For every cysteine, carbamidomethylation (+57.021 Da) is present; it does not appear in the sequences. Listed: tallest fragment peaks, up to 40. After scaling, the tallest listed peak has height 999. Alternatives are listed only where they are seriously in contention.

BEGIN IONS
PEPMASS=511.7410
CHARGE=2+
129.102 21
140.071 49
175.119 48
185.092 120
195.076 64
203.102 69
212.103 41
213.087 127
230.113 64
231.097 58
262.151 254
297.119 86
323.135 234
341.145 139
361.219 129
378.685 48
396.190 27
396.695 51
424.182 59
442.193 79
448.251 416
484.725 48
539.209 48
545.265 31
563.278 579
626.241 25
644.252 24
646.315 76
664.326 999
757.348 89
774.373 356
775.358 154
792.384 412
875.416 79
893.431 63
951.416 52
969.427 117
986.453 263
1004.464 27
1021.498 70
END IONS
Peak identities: 175.119 [y1+ +R] | 262.151 [y2+ +S] | 361.219 [y3+ +V] | 448.251 [y4+ +S] | 563.278 [y5+ +D] | 664.326 [y6+ +T] | 792.384 [y7+ +Q] | 396.695 [y7++] | 893.431 [y8+ +T] | 231.097 [b2+ +ET] | 545.265 [y5-H2O+] | 646.315 [y6-H2O+] | 774.373 [y7-H2O+] | 775.358 [y7-NH3+] | 875.416 [y8-H2O+] | 213.087 [b2-H2O+] | 341.145 [b3-H2O+] | 442.193 [b4-H2O+] | 644.252 [b6-H2O+] | 203.102 [a2+] | 212.103 [int. TQ-H2O] | 230.113 [int. TQ]
Possible peptides:
1. ETQTDSVSR: 99%
Modifications: none | Chemical formula: C39H67N13O19 | Theoretical neutral mass: 1021.4676 Da | Cleavages seen: 8 of 8 | Protein: Protein phosphatase 1 regulatory subunit 12A (Ppp1r12a, Q9DBR7) | Measured neutral mass: 1021.467 Da | Order not fixed by the main ion series: none

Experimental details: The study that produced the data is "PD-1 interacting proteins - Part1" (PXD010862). The biological source of the sample is Mus musculus. Recorded for this sample: material: CD4+ effector T cells; extract: Strep-Tactin affinity purification of PD-1 complexes. Protease: trypsin. MS/MS acquired on Orbitrap Fusion Lumos. Multiply charged fragments may be listed at their singly charged m/z, since the data were charge-deconvoluted.